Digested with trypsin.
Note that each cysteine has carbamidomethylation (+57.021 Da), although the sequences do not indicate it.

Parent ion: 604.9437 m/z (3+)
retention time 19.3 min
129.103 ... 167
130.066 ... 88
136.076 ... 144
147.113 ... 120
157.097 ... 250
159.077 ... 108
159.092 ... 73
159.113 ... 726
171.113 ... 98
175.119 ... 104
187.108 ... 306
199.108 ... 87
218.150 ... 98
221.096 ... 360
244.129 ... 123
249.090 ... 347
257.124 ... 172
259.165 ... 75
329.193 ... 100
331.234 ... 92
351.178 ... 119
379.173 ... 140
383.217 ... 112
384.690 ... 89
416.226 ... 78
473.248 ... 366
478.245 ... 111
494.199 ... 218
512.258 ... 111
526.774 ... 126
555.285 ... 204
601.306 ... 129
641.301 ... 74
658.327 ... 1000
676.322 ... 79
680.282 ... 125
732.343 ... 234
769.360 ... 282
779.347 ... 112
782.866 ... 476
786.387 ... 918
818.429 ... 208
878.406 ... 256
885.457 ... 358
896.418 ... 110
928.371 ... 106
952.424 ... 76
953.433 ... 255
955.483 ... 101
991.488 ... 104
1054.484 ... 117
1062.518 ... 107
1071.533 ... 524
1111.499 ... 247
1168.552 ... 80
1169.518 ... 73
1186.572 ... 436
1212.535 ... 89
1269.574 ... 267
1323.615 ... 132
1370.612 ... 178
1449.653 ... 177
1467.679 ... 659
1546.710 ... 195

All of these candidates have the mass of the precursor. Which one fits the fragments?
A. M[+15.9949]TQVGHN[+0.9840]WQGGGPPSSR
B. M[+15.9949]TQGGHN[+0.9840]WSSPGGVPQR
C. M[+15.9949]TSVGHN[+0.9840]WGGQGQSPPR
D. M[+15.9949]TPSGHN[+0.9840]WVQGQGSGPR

Candidate D, M[+15.9949]TPSGHN[+0.9840]WVQGQGSGPR. Matched b and y fragment ions: 3 for A, 3 for B, 4 for C and 15 for D.

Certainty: 0.95
Matched peaks:
658.33	y(7)+
786.39	y(8)+
1467.68	y(14)+
1071.53	y(10)+
782.87	y(15)++
1186.57	y(11)+
473.25	y(5)+
221.10	a(2)+
885.46	y(9)+
249.09	b(2)+
769.36	y(8)-NH3+
494.20	internal-PSGHN[+0.9840]
1546.71	y(15)-H2O+
1449.65	y(14)-H2O+
379.17	internal-PSGH
1323.62	y(12)+
601.31	y(6)+
680.28	internal-PSGHN[+0.9840]W
928.37	b(8)+
175.12	y(1)+
329.19	y(3)+
171.11	internal-TP-CO
384.69	y(8)-H2O++
199.11	internal-TP
1168.55	y(11)-H2O+
416.23	y(4)+
641.30	y(7)-NH3+
159.09	immonium W